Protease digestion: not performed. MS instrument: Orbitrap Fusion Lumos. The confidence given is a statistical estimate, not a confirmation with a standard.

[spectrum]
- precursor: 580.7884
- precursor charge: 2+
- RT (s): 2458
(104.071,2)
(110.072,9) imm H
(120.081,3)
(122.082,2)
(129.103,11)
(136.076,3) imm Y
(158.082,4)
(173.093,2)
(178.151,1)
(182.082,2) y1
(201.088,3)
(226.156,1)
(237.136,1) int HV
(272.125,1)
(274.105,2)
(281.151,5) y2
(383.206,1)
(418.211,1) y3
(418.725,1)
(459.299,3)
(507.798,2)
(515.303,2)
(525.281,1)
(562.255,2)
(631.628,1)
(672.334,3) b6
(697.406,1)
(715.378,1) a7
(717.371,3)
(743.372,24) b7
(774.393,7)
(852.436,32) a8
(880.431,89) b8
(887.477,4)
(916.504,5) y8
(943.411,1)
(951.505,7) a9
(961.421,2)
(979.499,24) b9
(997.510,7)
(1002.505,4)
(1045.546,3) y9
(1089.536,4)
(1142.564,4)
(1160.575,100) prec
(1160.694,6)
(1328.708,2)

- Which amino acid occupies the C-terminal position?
  It is tyrosine (Y).

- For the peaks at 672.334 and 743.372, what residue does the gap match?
  Peak-to-peak difference 71.038; matches alanine (A), residue mass 71.037.

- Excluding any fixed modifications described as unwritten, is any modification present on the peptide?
  No reportable modification.

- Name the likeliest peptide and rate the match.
  #1 DETRGIAHVY | 0.99

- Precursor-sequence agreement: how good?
  The calculated m/z comes out at 580.7884, for an error of +0.1 ppm.

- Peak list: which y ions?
  y1, y2, y3, y8 and y9.

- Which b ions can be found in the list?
  b6, b7, b8 and b9.

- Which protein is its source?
  Tudor domain-containing protein 7 (TDRD7, Q8NHU6), residues 809 to 818.